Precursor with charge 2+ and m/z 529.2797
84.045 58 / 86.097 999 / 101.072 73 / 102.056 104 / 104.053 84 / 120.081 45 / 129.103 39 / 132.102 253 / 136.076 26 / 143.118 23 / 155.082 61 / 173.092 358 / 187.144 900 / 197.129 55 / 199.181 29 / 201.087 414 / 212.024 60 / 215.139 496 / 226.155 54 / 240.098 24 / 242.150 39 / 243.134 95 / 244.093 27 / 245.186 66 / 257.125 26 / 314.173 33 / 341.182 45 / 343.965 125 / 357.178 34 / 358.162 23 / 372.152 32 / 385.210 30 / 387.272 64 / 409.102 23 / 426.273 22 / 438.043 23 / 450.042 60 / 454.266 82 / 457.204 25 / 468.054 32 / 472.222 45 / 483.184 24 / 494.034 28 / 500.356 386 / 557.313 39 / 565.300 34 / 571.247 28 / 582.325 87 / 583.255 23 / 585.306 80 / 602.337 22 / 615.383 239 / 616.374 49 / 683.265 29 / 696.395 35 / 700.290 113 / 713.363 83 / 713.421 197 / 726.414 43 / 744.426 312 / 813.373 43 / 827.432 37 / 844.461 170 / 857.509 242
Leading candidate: AEQQNELIL
How sure: near certain, 99%
Elemental formula: C45H76N12O17
Calculated mass: 1056.5451 Da
Precursor mass error: -0.3 ppm
Intensity explained: 35%
Backbone bonds with an ion: 6 of 8
From protein: Nuclear factor related to kappa-B-binding protein (NFRKB, Q6P4R8)
Stretches of unproven order: A1-E2
Peaks accounted for:
mz,ion
86.097,immonium L/I
201.087,b2
173.092,a2
132.102,y1
700.290,b6
102.056,immonium E
101.072,immonium Q
245.186,y2
84.045,immonium E-H2O
813.373,b7
357.178,NEL internal
372.152,QNE internal
683.265,b6-NH3
571.247,b5
457.204,b4

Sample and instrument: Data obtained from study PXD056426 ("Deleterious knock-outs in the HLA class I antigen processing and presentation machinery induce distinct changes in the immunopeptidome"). The analysed material came from Homo sapiens. Sample details: strain: HAP1; material: cultured cells; extract: HLA class I immunopeptides (W6/32 immunoprecipitation). The peptides went into the measurement without being digested by a protease. Run on Q Exactive HF, fragmented with HCD.